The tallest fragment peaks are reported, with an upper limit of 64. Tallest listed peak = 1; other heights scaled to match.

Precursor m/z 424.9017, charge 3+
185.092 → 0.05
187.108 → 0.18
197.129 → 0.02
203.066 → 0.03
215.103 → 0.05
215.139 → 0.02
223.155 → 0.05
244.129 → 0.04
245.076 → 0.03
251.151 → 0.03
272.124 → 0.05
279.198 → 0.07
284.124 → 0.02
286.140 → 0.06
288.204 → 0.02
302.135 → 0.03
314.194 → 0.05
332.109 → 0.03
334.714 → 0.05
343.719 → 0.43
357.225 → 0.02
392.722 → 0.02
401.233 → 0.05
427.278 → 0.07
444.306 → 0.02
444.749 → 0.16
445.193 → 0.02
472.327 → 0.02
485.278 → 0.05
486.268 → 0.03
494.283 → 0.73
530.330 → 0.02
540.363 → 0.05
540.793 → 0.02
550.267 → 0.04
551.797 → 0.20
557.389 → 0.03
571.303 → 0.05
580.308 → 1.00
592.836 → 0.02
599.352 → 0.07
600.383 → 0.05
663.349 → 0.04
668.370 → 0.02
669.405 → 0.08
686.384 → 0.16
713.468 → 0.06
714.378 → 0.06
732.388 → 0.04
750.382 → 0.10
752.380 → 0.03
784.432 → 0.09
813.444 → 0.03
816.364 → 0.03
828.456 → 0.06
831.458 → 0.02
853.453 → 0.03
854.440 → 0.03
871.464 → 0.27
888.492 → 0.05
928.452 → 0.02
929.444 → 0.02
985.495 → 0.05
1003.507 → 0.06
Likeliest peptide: IGDVSDELLRR
Probability correct: 99%
Mods: none
Elemental formula: C53H93N17O19
Calculated monoisotopic mass: 1271.6834 Da
Intensity explained: 75%
Bonds covered: 8 of 10
Protein match: Oxidoreductase, short-chain dehydrogenase/reductase family (CT1774, Q8KBL2)
Protein positions: 535-545
Species: Chlorobaculum tepidum
Measured neutral mass: 1271.683 Da
Order not shown by the fragments: L9-R11
Matched peaks:
185.092 → 0.05 "unknown"
187.108 → 0.18 "int(VS)"
197.129 → 0.02 "unknown"
203.066 → 0.03 "int(SD)"
215.103 → 0.05 "int(DV)"
215.139 → 0.02 "unknown"
223.155 → 0.05 "unknown"
244.129 → 0.04 "unknown"
245.076 → 0.03 "int(DE)"
251.151 → 0.03 "unknown"
272.124 → 0.05 "int(GDV)"
279.198 → 0.07 "y4^2+"
284.124 → 0.02 "int(DVS-H2O)"
286.140 → 0.06 "b3"
288.204 → 0.02 "unknown"
302.135 → 0.03 "int(DVS)"
314.194 → 0.05 "y2-NH3"
332.109 → 0.03 "int(SDE)"
334.714 → 0.05 "y5-H2O^2+"
343.719 → 0.43 "y5^2+"
357.225 → 0.02 "unknown"
392.722 → 0.02 "y6-NH3^2+"
401.233 → 0.05 "y6^2+"
427.278 → 0.07 "y3-NH3"
444.306 → 0.02 "y3"
444.749 → 0.16 "y7^2+"
445.193 → 0.02 "int(SDEL)"
472.327 → 0.02 "unknown"
485.278 → 0.05 "y8-H2O^2+"
486.268 → 0.03 "unknown"
494.283 → 0.73 "y8^2+"
530.330 → 0.02 "unknown"
540.363 → 0.05 "y4-NH3"
540.793 → 0.02 "b10-H2O^2+"
550.267 → 0.04 "unknown"
551.797 → 0.20 "y9^2+"
557.389 → 0.03 "y4"
571.303 → 0.05 "y10-H2O^2+"
580.308 → 1.00 "y10^2+"
592.836 → 0.02 "unknown"
599.352 → 0.07 "unknown"
600.383 → 0.05 "unknown"
663.349 → 0.04 "unknown"
668.370 → 0.02 "unknown"
669.405 → 0.08 "y5-NH3"
686.384 → 0.16 "unknown"
713.468 → 0.06 "unknown"
714.378 → 0.06 "unknown"
732.388 → 0.04 "unknown"
750.382 → 0.10 "unknown"
752.380 → 0.03 "unknown"
784.432 → 0.09 "y6-NH3"
813.444 → 0.03 "unknown"
816.364 → 0.03 "unknown"
828.456 → 0.06 "unknown"
831.458 → 0.02 "unknown"
853.453 → 0.03 "unknown"
854.440 → 0.03 "unknown"
871.464 → 0.27 "y7-NH3"
888.492 → 0.05 "y7"
928.452 → 0.02 "unknown"
929.444 → 0.02 "unknown"
985.495 → 0.05 "unknown"
1003.507 → 0.06 "unknown"

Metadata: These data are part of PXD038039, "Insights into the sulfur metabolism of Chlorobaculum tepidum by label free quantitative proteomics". Sample organism: Chlorobaculum tepidum TLS. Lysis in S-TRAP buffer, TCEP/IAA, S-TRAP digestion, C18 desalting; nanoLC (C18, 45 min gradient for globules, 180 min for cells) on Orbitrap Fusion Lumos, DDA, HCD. Recorded for this sample: material: extracellular sulfur globules; time: 20 hours post incubation. Protein digestion was performed with trypsin. The fragmentation method was HCD.